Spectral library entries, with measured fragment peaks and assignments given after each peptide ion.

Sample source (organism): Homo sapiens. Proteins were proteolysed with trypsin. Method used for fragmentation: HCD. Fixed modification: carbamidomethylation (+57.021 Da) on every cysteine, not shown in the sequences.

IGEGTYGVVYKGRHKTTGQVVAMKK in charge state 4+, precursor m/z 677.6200
<peaks>
2241.697(48)
1209.495(23)
1161.590(49)
1161.079(20)
1132.590(25)
1126.631(29)
1095.561(24)
1068.561(19)
1067.545(24)
1044.595(114) = y10-H2O
1044.089(73) = y19^2
1037.424(23)
1020.503(53)
966.560(87)
966.042(68) = y17^2
917.496(20)
916.513(66) = y16^2
865.800(999) = y24^3 iso1
865.467(568) = y24^3
860.468(113)
859.796(181)
859.454(95)
854.118(25)
846.611(22)
846.459(208) = y23^3
840.447(65)
835.486(24)
803.779(337) = y22^3 iso1
803.444(178) = y22^3
797.767(28)
784.434(100) = y21^3
770.937(49) = y14^2
750.762(87) = y20^3
696.396(80) = y19^3
673.363(24) = p-NH3^4
673.116(49) = p-H2O^4
669.302(347)
668.343(21)
660.301(97) = b7-H2O
648.803(20)
646.277(24)
645.355(21)
645.033(47)
642.287(20)
630.838(22)
630.584(73)
626.339(24)
613.784(62)
605.256(24)
603.086(22)
596.749(20)
563.267(48)
477.281(19) = y4
358.171(50)
300.154(24) = b3
275.207(24) = y2
244.091(52) = internal-GEG
239.113(63)
187.071(28)
171.113(160) = b2
147.112(85) = y1
143.117(48) = a2
136.076(26) = imm Y
129.102(166) = y1-H2O
</peaks>
Match confidence: 0.99

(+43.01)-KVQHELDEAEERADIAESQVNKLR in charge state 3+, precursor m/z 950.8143
<peaks>
1340.180(152) = y23^2
1290.638(265) = y22^2
1282.126(320) = b22^2
1226.608(999) = y21^2
1158.079(437) = y20^2
1157.666(310) = y10
1093.557(481) = y19^2
1037.016(257) = y18^2
979.502(373) = y17^2
970.992(115) = y17-NH3^2
945.143(520) = p-NH3^3
939.469(118)
936.482(633)
933.418(226)
914.981(207) = y16^2
909.552(135)
855.088(348)
854.757(142)
844.503(163) = y7
818.074(246) = y21^3
814.940(303) = y14^2
750.416(117) = y13^2
688.242(122)
675.384(205)
536.295(146) = b4
519.267(152) = b4-NH3
491.273(136)
478.234(290)
414.236(219)
382.207(124) = b3-NH3
337.188(236)
283.141(117)
271.177(179) = b2
175.119(185) = y1
129.102(392)
</peaks>
Match confidence: 0.98